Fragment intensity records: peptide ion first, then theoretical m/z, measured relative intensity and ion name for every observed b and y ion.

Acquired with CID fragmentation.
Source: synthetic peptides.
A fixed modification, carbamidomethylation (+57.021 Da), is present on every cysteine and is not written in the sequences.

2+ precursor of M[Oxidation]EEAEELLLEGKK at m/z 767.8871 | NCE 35
275.208 / 3 <y2>, 277.085 / 18 <b2>, 332.229 / 35 <y3>, 406.128 / 48 <b3>, 461.272 / 39 <y4>, 465.287 / 1 <y8 2+>, 477.165 / 21 <b4>, 565.327 / 7 <y10 2+>, 574.356 / 77 <y5>, 606.208 / 19 <b5>,
629.848 / 33 <y11 2+>, 687.440 / 58 <y6>, 694.369 / 6 <y12 2+>, 694.834 / 6 <b12 2+>, 735.250 / 19 <b6>, 800.524 / 61 <y7>, 848.334 / 24 <b7>, 929.567 / 78 <y8>, 961.418 / 32 <b8>, 1058.609 / 80 <y9>,
1074.502 / 22 <b9>, 1129.646 / 100 <y10>, 1203.545 / 24 <b10>, 1258.689 / 52 <y11>, 1260.566 / 9 <b11>, 1387.731 / 6 <y12>, 1388.661 / 9 <b12>

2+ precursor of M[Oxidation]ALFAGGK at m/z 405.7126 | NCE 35
147.113 / 2 <y1>, 166.600 / 1 <y4 2+>, 204.134 / 1 <y2>, 219.080 / 46 <b2>, 240.134 / 4 <y5 2+>, 261.156 / 18 <y3>, 296.676 / 4 <y6 2+>, 332.164 / 65 <b3>, 332.193 / 65 <y4>, 332.195 / 65 <y7 2+>,
479.232 / 100 <b4>, 479.261 / 100 <y5>, 550.269 / 5 <b5>, 592.345 / 92 <y6>, 607.291 / 1 <b6>, 663.382 / 18 <y7>, 664.312 / 9 <b7>

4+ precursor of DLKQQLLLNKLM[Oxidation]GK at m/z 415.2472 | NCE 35
147.113 / 2 <y1>, 176.088 / 1 <y3 2+>, 179.110 / 1 <b3 2+>, 198.121 / 1 <y5 3+>, 204.134 / 1 <y2>, 229.118 / 7 <b2>, 236.135 / 1 <y6 3+>, 243.140 / 1 <b4 2+>, 273.830 / 1 <y7 3+>, 296.678 / 1 <y5 2+>,
307.169 / 5 <b5 2+>, 311.525 / 7 <y8 3+>, 351.170 / 2 <y3>, 353.699 / 12 <y6 2+>, 357.213 / 2 <b3>, 363.711 / 15 <b6 2+>, 410.241 / 1 <y7 2+>, 420.253 / 2 <b7 2+>, 434.592 / 3 <y11 3+>, 464.254 / 3 <y4>,
466.784 / 100 <y8 2+>, 476.795 / 2 <b8 2+>, 477.290 / 96 <y12 3+>, 485.272 / 2 <b4>, 485.618 / 2 <b12 3+>, 504.625 / 1 <b13 3+>, 514.985 / 3 <y13 3+>, 523.326 / 9 <y9 2+>, 533.816 / 1 <b9 2+>, 587.355 / 1 <y10 2+>,
592.349 / 4 <y5>, 613.330 / 11 <b5>, 651.384 / 1 <y11 2+>, 654.406 / 1 <b11 2+>, 706.392 / 1 <y6>, 715.432 / 1 <y12 2+>, 726.414 / 6 <b6>, 756.434 / 1 <b13 2+>, 819.476 / 1 <y7>, 839.499 / 1 <b7>,
932.560 / 1 <y8>, 952.583 / 1 <b8>, 1045.644 / 1 <y9>

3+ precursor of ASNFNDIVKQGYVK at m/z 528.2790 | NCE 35
147.113 / 1 <y1>, 159.076 / 3 <b2>, 205.126 / 1 <y3 2+>, 246.181 / 1 <y2>, 273.119 / 1 <b3>, 297.666 / 1 <y5 2+>, 361.713 / 2 <y6 2+>, 409.245 / 1 <y3>, 411.248 / 1 <y7 2+>, 420.188 / 1 <b4>,
466.266 / 1 <y4>, 467.790 / 3 <y8 2+>, 495.256 / 1 <b9 2+>, 525.303 / 1 <y9 2+>, 559.285 / 1 <b10 2+>, 582.325 / 14 <y10 2+>, 594.325 / 2 <y5>, 649.258 / 1 <b6>, 669.328 / 1 <b12 2+>, 712.880 / 100 <y12 2+>,
718.862 / 1 <b13 2+>, 722.420 / 1 <y6>, 756.396 / 18 <y13 2+>, 762.342 / 9 <b7>, 821.488 / 1 <y7>, 861.410 / 1 <b8>, 934.572 / 1 <y8>, 989.505 / 1 <b9>, 1049.599 / 1 <y9>, 1163.642 / 1 <y10>,
1174.585 / 1 <b11>